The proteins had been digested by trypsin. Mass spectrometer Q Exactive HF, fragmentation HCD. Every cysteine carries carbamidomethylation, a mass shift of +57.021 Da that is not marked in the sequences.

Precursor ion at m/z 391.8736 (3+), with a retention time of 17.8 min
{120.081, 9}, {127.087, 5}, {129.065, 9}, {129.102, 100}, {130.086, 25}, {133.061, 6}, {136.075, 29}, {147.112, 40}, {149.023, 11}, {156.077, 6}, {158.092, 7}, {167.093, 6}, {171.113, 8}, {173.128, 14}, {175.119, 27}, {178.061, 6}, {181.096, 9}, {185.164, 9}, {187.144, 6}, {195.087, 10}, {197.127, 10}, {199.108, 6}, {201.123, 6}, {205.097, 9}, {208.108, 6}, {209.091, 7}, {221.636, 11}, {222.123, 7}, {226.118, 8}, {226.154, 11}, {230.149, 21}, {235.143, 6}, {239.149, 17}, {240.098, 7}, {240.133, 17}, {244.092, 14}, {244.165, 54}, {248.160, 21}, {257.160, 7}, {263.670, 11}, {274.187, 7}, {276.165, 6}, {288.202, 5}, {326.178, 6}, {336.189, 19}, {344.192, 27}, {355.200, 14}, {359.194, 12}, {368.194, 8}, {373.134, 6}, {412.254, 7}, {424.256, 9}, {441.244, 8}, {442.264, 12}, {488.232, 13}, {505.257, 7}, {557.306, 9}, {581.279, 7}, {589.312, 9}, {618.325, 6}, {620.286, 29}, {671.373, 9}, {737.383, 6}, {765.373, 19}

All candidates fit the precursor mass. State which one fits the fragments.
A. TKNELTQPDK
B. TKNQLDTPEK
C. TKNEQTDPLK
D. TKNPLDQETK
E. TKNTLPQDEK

TKNPLDQETK, listed as D. Count the b and y ions that match: 4 for A, 3 for B, 3 for C, 7 for D and 3 for E.

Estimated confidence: 99%
Fragment matches:
129.10: y1-18
130.09: y1-17
147.11: y1
230.15: b2
248.16: y2
326.18: b3-18
344.19: b3
359.19: y3-18
373.13: DQE internal
441.24: b4
488.23: y4-17
505.26: y4
620.29: y5